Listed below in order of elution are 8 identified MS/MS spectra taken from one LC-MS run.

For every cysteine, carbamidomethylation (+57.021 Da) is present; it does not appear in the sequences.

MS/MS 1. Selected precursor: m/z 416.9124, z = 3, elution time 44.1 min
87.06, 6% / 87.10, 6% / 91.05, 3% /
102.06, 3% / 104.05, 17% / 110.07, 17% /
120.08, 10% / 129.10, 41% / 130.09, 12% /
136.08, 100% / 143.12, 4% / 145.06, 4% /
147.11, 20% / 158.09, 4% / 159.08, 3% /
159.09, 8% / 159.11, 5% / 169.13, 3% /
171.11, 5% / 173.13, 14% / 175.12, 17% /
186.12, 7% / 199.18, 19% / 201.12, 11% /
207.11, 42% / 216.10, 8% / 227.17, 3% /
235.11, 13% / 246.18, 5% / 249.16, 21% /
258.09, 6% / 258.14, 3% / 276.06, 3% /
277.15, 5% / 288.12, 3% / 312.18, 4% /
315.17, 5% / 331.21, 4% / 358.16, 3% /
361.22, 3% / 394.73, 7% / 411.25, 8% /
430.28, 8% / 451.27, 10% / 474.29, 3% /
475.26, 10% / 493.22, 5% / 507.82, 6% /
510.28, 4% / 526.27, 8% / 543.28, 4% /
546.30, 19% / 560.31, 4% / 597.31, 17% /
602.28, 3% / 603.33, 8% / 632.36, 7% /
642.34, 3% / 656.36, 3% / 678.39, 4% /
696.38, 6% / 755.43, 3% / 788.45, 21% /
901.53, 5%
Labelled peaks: y_1 +K (147.11) | y_2 +V (246.18) | y_3^2 +V (173.13) | y_4 +E (474.29) | y_5 +E (603.33) | y_7 +GK (788.45) | y_7^2 (394.73) | y_8 +L (901.53) | y_8^2 (451.27) | y_9^2 +L (507.82) | b_2 +AY (235.11) | y_1-H2O (129.10) | y_1-NH3 (130.09) | a_2 (207.11) | int(LG-CO) (143.12) | int(LG) (171.11) | int(GK) (186.12) | int(LL-CO) (199.18) | int(LL) (227.17) | int(YL-CO) (249.16) | int(KE) (258.14) | int(YL) (277.15) | int(EEV) (358.16) | imm(E) (102.06) | imm(Y) (136.08)
Peptide candidates:
  AYLLGKEEVVK, probability 0.99
Modified residues: none
Precursor error: +2.3 ppm
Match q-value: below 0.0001
Likely co-fragmented peptide: TNVSEAVANSVR (3+, m/z 416.22): y_1 (175.12) | b_2 (216.10) | b_3 (315.17) | y_3 (361.22) | y_4 (475.26) | y_5 (546.30) | b_6 (602.28)

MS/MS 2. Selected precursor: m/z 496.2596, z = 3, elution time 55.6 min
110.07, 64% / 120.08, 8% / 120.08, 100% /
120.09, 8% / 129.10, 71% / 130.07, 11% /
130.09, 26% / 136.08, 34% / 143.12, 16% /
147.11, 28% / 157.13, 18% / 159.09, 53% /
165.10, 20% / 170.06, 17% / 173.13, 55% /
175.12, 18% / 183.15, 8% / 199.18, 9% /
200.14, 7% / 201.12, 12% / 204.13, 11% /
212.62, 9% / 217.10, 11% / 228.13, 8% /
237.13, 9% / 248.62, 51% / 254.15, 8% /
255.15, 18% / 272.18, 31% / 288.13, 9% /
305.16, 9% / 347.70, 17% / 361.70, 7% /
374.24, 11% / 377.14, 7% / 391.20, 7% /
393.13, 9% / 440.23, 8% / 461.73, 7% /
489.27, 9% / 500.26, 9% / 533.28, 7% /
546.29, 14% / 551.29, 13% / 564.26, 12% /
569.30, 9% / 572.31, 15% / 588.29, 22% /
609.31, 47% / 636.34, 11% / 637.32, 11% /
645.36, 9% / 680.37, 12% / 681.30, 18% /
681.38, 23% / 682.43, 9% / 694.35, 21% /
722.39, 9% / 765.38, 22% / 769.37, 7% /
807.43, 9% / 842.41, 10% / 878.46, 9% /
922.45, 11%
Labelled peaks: y_1 +K (147.11) | y_3 +NL (374.24) | y_4 +D (489.27) | y_5 +F (636.34) | y_6 +E (765.38) | y_7 +I (878.46) | b_4^2 (248.62) | b_5 +L (609.31) | b_5^2 (305.16) | b_6 +I (722.39) | b_6^2 (361.70) | y_1-H2O (129.10) | y_1-NH3 (130.09) | int(FDN) (377.14) | imm(H) (110.07) | imm(F) (120.08)
Peptide candidates:
  HRSDLIEFDNLK, probability 0.99
Modified residues: none
Precursor error: -0.4 ppm
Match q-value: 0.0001
Protein: Spectrin beta chain (sptbn2, A0A8C4DBY1)

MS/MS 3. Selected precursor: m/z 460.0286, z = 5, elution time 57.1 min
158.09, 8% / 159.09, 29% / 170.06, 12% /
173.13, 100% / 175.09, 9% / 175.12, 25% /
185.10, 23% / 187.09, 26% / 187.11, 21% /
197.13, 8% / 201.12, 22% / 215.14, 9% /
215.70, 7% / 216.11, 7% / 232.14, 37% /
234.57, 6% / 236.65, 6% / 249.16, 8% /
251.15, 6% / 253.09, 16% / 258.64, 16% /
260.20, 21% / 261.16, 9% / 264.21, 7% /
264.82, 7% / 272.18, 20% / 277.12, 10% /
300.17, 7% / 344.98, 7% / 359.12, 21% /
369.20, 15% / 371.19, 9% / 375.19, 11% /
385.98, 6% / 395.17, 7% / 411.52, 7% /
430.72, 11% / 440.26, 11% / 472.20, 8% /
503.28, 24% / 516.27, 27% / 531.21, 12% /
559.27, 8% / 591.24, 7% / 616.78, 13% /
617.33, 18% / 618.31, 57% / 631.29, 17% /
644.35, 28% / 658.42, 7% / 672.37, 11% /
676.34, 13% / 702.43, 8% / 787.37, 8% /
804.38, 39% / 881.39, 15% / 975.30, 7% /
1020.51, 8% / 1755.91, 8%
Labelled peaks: y_1 +R (175.12) | y_2 +G (232.14) | y_3 +H (369.20) | y_3^2 (185.10) | y_4 +F (516.27) | y_4^2 (258.64) | y_5 +D (631.29) | y_7 +SY (881.39) | y_10^2 +HDV (616.78) | y_10^3 (411.52) | y_13^2 +DLI (787.37) | b_2 +SI (201.12) | y_1-NH3 (158.09) | a_2 (173.13) | int(IAAD) (371.19) | int(AADH) (395.17)
Peptide candidates:
  SIAADHKDLIHDVSYDFHGR, probability 0.90
Modified residues: none
Precursor error: +1.5 ppm
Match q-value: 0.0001
Protein: SEH1 like nucleoporin (seh1l, A0A8C4EG33)

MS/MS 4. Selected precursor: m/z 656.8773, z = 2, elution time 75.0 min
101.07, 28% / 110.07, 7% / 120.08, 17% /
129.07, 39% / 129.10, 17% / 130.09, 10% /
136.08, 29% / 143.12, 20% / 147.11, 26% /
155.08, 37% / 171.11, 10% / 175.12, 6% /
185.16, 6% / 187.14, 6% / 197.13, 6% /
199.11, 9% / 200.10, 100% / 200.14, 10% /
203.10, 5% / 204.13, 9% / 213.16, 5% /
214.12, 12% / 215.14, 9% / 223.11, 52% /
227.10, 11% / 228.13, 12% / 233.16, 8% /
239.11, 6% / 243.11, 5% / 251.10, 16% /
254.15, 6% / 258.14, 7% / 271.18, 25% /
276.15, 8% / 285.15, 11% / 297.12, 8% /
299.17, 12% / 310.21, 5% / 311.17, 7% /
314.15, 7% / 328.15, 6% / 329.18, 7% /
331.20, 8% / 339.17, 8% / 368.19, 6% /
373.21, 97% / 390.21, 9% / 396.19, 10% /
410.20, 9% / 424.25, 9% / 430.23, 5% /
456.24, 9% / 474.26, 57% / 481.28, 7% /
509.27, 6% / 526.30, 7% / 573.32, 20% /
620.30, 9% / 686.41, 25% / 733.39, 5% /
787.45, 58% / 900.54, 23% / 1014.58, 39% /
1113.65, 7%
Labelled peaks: y_1 +K (147.11) | y_2 +E (276.15) | y_3 +P (373.21) | y_4 +T (474.26) | y_5 +V (573.32) | y_6 +L (686.41) | y_7 +T (787.45) | y_8 +L (900.54) | y_9 +N (1014.58) | y_10 +V (1113.65) | b_2 +GA (129.07) | b_3 +A (200.10) | b_4 +V (299.17) | b_6 +NL (526.30) | y_1-H2O (129.10) | y_1-NH3 (130.09) | y_2-H2O (258.14) | y_4-H2O (456.24) | b_5-NH3 (396.19) | b_6-NH3 (509.27) | a_2 (101.07) | a_4 (271.18) | int(AV-CO) (143.12) | int(AV) (171.11) | int(LV-CO) (185.16) | int(LT-CO) (187.14) | int(LT-H2O) (197.13) | int(TP) (199.11) | int(NL-CO) (200.14) | int(LV) (213.16) | int(VN) (214.12) | int(LT) (215.14) | int(PE) (227.10) | int(NL) (228.13) | int(AVN) (285.15) | int(NLT-H2O) (311.17) | int(TPE) (328.15) | int(NLT) (329.18)
Peptide candidates:
  GAAVNLTLVTPEK, probability 0.99
Modified residues: none
Precursor error: +0.2 ppm
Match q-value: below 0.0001

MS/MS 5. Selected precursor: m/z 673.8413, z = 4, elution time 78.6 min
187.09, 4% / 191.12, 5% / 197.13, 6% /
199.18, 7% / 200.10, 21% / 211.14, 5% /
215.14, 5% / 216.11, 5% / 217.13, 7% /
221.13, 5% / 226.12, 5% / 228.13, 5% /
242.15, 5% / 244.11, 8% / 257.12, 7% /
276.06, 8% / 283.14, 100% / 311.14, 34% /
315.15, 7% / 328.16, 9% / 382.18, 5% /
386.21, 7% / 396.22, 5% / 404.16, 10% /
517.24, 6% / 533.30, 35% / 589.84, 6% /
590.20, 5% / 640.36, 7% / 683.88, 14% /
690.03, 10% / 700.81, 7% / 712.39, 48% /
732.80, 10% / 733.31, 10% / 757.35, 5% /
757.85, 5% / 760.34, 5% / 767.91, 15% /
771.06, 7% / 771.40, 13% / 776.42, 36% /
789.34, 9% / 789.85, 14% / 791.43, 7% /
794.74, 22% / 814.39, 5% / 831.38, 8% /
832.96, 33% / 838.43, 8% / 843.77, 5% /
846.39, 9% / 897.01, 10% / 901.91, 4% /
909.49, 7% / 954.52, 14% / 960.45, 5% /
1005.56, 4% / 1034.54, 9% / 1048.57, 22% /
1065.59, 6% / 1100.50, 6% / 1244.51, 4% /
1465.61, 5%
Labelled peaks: y_3 +PNR (386.21) | y_9 (1065.59) | y_9^2 (533.30) | y_10^2 +I (589.84) | y_11^2 +T (640.36) | y_12^2 +S (683.88) | y_13^2 +G (712.39) | y_14^2 +Q (776.42) | y_15^2 +I (832.96) | y_16^2 +K (897.01) | y_17^2 +D (954.52) | y_18^2 +C (1034.54) | y_18^3 (690.03) | y_20^3 +GW (771.06) | y_21^3 +A (794.74) | y_22^3 +F (843.77) | b_2 +YF (311.14) | b_3 +A (382.18) | b_14^2 (814.39) | y_7-NH3 (838.43) | y_9-NH3 (1048.57) | y_14-NH3^2 (767.91) | a_2 (283.14) | int(TI-H2O) (197.13) | int(QA) (200.10) | int(IP) (211.14) | int(TI) (215.14) | int(GW-CO) (216.11) | int(IN) (228.13) | int(IQ) (242.15) | int(GW) (244.11) | int(CD) (276.06) | int(AGW) (315.15) | int(CDK) (404.16) | int(CDKI) (517.24) | y_20^3 iso1 (771.40)
Peptide candidates:
  YFAGWCDKIQGSTIPINQARPNR, probability 0.99
Modified residues: only the fixed ones
Precursor error: +0.8 ppm
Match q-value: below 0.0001
Protein: formyltetrahydrofolate dehydrogenase (aldh1l1, A0A8C4HCS5)

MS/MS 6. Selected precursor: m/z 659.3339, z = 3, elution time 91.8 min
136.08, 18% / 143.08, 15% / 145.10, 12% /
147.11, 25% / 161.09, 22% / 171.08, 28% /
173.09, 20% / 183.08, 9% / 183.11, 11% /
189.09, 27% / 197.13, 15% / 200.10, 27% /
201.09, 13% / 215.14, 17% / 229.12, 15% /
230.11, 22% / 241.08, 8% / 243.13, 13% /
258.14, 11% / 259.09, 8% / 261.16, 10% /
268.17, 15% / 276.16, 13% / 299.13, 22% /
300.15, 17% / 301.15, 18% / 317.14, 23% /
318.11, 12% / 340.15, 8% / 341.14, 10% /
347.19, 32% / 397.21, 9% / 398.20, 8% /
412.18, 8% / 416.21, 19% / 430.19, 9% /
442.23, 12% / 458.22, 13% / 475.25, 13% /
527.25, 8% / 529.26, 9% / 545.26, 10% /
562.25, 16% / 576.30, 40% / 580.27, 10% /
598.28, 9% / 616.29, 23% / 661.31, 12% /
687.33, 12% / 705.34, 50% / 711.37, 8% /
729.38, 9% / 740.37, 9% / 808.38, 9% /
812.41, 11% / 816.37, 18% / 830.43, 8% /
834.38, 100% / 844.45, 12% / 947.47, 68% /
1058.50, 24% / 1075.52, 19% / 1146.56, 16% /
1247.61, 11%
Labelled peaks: y_1 +K (147.11) | y_2 +E (276.16) | y_3 +A (347.19) | y_4 +Q (475.25) | y_5 +T (576.30) | y_6 +E (705.34) | y_7 +E (834.38) | y_8 +L (947.47) | y_9 +Q (1075.52) | y_10 +A (1146.56) | y_11 +T (1247.61) | b_2 +ST (189.09) | b_3 +Q (317.14) | b_4 +V (416.21) | b_5 +E (545.26) | b_6 +A (616.29) | b_7 +L (729.38) | b_8 +T (830.43) | y_2-H2O (258.14) | y_4-NH3 (458.22) | y_6-H2O (687.33) | y_7-H2O (816.37) | y_9-NH3 (1058.50) | y_9-H2O^2 (529.26) | b_2-H2O (171.08) | b_3-H2O (299.13) | b_4-H2O (398.20) | b_5-H2O (527.25) | b_6-H2O (598.28) | b_7-H2O (711.37) | b_8-H2O (812.41) | a_2 (161.09) | int(TA-CO) (145.10) | int(TA) (173.09) | int(EA-H2O) (183.08) | int(LT-H2O) (197.13) | int(AQ) (200.10) | int(EA) (201.09) | int(LT) (215.14) | int(VE) (229.12) | int(TQ) (230.11) | int(EE-H2O) (241.08) | int(LE) (243.13) | int(EE) (259.09) | int(VEA) (300.15) | int(TAQ) (301.15) | int(ETQA) (430.19) | int(AQLE) (442.23)
Peptide candidates:
  STQVEALTAQLEETQAEK, probability 0.99
Modified residues: none
Precursor error: +2.7 ppm
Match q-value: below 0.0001

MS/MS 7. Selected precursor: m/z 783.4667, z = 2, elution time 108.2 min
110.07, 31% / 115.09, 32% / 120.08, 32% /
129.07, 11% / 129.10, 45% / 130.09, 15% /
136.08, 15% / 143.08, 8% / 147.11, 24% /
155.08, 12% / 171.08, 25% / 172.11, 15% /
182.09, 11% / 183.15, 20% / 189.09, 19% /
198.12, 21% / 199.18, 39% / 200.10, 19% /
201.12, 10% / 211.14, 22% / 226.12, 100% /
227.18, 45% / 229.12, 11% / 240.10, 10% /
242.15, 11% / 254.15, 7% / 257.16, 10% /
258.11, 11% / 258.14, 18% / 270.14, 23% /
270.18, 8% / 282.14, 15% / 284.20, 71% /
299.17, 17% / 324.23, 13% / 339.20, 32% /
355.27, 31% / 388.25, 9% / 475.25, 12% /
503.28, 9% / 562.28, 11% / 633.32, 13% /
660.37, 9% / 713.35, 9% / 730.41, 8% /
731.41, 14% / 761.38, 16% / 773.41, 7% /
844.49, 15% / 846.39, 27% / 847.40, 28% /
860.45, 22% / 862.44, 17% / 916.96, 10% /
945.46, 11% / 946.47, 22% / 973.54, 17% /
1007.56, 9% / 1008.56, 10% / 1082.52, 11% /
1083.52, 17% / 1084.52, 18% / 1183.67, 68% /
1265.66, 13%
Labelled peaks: y_1 +K (147.11) | y_4 +QAE (475.25) | y_5 +S (562.28) | y_6 +A (633.32) | y_7 +Q (761.38) | y_8 +V (860.45) | y_9 +I (973.54) | y_11 +PI (1183.67) | b_2 +LL (227.18) | b_3 +G (284.20) | y_1-H2O (129.10) | y_1-NH3 (130.09) | y_2-H2O (258.14) | a_2 (199.18) | int(GVP) (254.15) | int(LGV) (270.18) | int(VQA) (299.17) | int(PII) (324.23)
Peptide candidates:
  LLGVPIIVQASQAEK, probability 0.99
Modified residues: none
Precursor error: +0.0 ppm
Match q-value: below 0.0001
Protein: RNA binding motif protein 39b (LOC127377285, A0A8C4HCT9)

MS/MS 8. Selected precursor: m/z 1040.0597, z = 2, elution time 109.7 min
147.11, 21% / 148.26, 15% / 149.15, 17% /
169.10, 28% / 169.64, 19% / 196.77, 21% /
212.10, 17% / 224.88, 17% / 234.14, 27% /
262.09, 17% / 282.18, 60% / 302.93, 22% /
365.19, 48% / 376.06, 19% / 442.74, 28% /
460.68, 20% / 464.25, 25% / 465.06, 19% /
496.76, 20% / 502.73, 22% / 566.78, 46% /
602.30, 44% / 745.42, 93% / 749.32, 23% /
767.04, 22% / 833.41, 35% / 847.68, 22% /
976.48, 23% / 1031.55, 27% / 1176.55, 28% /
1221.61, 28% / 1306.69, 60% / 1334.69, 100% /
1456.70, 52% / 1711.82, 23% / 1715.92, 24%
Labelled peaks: y_1 +K (147.11) | y_2 +S (234.14) | y_3 +M (365.19) | y_4 +V (464.25) | y_7 +PAL (745.42) | b_12 (1221.61) | b_13 +I (1334.69) | b_11-H2O^2 (566.78) | b_12-H2O^2 (602.30) | a_13 (1306.69) | prec-NH3^2 (1031.55) | int(PA) (169.10) | int(AIP) (282.18)
Peptide candidates:
  RYAICSAVAASAIPALVMSK, probability 0.90
Modified residues: only the fixed ones
Precursor error: +1.5 ppm
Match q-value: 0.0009
Protein: Ribosomal protein L4 (rpl4, A0A8C4DWV1)

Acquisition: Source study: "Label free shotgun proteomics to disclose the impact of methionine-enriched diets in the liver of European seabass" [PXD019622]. Sample source (organism): Dicentrarchus labrax. The protease used was trypsin. MS used: Q Exactive.